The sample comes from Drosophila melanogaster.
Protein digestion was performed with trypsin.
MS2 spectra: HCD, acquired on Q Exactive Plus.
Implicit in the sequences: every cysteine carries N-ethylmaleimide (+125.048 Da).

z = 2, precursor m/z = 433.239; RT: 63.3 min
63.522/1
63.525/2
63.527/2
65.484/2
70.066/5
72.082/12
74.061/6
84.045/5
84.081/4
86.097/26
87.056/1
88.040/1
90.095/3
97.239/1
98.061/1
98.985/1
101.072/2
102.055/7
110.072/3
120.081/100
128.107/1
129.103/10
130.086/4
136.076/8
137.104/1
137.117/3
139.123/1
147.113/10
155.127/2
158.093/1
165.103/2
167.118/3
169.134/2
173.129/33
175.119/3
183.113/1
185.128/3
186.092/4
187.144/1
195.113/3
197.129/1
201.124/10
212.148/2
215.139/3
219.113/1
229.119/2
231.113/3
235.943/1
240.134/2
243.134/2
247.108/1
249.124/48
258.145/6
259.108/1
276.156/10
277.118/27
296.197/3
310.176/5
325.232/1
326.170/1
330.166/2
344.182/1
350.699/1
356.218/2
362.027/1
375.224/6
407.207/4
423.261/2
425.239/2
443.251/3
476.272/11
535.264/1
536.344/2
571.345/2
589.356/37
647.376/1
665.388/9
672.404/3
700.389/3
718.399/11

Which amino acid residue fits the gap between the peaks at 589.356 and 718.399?
gap=129.043; residue=glutamate (E); residue mass=129.043

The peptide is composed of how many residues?
Length: 7 residues.

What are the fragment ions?
147.113 -> y1 +K, 276.156 -> y2 +E, 375.224 -> y3 +V, 476.272 -> y4 +T, 589.356 -> y5 +L, 718.399 -> y6 +E, 277.118 -> b2 +FE, 129.103 -> y1-H2O, 130.086 -> y1-NH3, 258.145 -> y2-H2O, 571.345 -> y5-H2O, 700.389 -> y6-H2O, 350.699 -> y6-H2O++, 259.108 -> b2-H2O, 249.124 -> a2, 173.129 -> int. TV-CO, 183.113 -> int. TV-H2O, 187.144 -> int. LT-CO, 197.129 -> int. LT-H2O, 201.124 -> int. TV, 215.139 -> int. LT, 229.119 -> int. VE, 243.134 -> int. EL, 326.170 -> int. ELT-H2O, 330.166 -> int. TVE, 344.182 -> int. ELT, 443.251 -> int. ELTV, 72.082 -> immonium V, 74.061 -> immonium T, 84.045 -> immonium E-H2O, 84.081 -> immonium K-NH3, 86.097 -> immonium L/I, 102.055 -> immonium E, 120.081 -> immonium F

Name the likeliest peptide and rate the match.
#1 FELTVEK 99%

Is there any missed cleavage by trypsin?
No.

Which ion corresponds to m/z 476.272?
m/z 476.272, ion y4, the last 4 residues (TVEK), charge 1+.

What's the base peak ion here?
The signal at m/z 120.081 is annotated immonium F: the immonium ion of phenylalanine.